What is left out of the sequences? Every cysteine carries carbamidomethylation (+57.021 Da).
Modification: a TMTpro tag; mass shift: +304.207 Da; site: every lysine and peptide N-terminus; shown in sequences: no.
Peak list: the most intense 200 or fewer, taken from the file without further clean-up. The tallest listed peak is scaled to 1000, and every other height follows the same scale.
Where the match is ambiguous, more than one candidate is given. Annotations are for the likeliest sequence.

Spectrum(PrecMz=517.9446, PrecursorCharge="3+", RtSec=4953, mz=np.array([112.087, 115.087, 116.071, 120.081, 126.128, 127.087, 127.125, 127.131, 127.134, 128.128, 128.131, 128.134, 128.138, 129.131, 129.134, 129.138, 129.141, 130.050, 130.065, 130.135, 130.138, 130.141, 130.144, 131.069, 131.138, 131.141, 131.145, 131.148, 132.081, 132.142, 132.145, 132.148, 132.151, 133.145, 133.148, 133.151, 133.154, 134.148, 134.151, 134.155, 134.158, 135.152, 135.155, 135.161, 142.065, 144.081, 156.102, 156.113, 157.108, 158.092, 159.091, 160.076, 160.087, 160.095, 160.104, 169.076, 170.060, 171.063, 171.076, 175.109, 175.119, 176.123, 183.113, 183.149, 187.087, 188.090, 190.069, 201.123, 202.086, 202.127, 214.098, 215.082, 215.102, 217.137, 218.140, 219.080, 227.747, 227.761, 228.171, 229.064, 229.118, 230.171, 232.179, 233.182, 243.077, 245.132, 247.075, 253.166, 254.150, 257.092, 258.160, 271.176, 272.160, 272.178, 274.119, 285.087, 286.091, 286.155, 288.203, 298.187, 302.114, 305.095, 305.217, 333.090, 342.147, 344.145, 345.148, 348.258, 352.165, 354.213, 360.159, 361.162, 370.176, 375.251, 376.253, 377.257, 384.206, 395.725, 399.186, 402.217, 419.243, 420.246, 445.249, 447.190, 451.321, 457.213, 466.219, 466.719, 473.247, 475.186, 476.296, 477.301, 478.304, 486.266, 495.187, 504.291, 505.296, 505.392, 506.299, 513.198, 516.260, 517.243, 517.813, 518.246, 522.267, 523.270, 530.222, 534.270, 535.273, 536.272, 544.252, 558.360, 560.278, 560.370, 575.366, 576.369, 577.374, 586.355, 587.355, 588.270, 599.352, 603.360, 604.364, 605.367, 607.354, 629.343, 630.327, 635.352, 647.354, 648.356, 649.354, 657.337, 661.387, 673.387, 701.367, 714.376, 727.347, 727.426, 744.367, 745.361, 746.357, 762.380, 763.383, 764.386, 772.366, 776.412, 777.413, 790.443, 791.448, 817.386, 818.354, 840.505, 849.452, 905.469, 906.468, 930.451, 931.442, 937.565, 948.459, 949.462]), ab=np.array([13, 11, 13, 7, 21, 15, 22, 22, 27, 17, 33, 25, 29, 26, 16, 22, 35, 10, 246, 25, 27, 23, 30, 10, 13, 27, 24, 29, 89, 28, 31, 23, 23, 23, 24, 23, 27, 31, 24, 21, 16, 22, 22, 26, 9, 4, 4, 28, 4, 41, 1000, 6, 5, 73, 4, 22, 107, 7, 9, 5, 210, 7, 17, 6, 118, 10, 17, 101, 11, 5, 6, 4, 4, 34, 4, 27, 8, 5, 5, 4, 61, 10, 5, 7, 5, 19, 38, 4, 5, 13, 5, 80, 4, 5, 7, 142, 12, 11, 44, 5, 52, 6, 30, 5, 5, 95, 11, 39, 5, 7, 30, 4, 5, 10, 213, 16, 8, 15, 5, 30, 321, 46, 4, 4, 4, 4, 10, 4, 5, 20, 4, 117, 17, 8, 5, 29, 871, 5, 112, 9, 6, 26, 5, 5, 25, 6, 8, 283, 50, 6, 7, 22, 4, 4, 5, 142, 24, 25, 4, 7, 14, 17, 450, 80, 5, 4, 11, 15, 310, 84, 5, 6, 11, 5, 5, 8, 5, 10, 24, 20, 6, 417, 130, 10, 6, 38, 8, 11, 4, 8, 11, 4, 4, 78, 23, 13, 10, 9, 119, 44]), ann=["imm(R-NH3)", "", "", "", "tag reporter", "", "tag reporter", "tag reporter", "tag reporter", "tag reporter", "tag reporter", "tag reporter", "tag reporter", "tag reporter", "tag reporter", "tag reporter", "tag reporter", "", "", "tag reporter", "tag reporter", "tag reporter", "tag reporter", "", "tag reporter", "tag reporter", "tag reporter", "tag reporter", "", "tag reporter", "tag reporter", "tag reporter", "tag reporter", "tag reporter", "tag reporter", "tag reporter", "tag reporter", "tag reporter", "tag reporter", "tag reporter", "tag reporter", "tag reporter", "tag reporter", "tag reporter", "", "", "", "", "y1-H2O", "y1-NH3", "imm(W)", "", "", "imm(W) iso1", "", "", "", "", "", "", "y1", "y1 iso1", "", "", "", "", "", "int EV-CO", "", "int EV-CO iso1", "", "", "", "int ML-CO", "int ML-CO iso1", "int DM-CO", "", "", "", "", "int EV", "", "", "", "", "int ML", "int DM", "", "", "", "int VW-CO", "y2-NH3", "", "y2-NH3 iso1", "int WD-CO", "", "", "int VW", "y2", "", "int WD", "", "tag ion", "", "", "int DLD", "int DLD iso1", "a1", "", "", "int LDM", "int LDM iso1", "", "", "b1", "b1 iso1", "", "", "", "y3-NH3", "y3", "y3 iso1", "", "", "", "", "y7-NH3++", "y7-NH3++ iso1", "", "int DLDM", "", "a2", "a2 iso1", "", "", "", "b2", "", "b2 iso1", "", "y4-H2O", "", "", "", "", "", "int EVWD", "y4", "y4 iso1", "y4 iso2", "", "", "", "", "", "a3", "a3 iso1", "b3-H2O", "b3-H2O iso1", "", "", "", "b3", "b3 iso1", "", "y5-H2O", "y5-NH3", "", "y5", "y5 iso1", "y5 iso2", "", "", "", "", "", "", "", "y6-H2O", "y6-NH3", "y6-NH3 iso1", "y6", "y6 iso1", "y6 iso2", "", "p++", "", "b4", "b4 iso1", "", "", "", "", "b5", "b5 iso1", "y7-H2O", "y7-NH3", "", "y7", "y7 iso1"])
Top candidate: AEVWDLDMLR - 99%
Mods: only the fixed ones
Elemental formula: C63[13C]7H111N15[15N]2O20S
Explained intensity: 83%
Cleavages seen: 9 of 9
Protein match: Enhancer of mRNA-decapping protein 4 (EDC4, Q6P2E9)
Taxon: Homo sapiens
Measured neutral mass: 1550.812 Da
Stretches of unproven order: none

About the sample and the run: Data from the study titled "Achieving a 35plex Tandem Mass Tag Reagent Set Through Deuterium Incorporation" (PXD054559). The biological material was derived from Homo sapiens. Sample conditions: material: cells. Proteins were proteolysed with trypsin. Dissociation method: HCD.